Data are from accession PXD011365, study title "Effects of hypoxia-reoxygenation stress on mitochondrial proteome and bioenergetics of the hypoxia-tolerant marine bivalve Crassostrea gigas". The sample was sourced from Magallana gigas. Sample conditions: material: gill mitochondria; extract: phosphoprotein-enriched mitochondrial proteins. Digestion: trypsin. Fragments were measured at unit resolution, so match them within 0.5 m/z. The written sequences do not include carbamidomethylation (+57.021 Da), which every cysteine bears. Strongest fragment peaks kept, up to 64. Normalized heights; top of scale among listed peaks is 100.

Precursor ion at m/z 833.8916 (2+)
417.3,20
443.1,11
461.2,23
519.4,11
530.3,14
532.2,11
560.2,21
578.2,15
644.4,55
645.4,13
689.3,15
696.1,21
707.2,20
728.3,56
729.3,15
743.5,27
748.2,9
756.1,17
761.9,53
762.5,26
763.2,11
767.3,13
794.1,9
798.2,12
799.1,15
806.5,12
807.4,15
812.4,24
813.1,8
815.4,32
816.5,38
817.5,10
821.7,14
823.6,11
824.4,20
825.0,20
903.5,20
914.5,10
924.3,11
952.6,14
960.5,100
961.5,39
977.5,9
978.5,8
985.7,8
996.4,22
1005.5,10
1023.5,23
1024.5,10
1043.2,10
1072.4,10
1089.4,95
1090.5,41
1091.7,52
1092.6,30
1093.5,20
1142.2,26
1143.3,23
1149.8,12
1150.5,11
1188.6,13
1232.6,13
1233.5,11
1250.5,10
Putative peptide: EFSDVEGCVNLLER (prob. 99%)
Formula: C70H111N19O26S
Monoisotopic mass: 1665.7668 Da
Precursor error: +1.1 ppm
Matched intensity: 47%
Cleavages seen: 9 of 13
Residues whose order the peaks leave open: E1-F2, S3-D4, L12-R14
Labelled peaks:
- y3, 417.3
- y4, 530.3
- y5, 644.4
- y6, 743.5
- y7, 903.5
- y8, 960.5
- y9, 1089.4
- y10, 1188.6
- y12^2+, 696.1
- b5, 578.2
- b6, 707.2
- b8, 924.3
- b9, 1023.5
- b11, 1250.5
- b4-18, 461.2
- b5-18, 560.2
- b6-18, 689.3
- b9-18, 1005.5
- b11-18, 1232.6
- p-18^2+, 825.0
- y5 isotope, 645.4
- y8 isotope, 961.5
- b9 isotope, 1024.5
- y9 isotope, 1090.5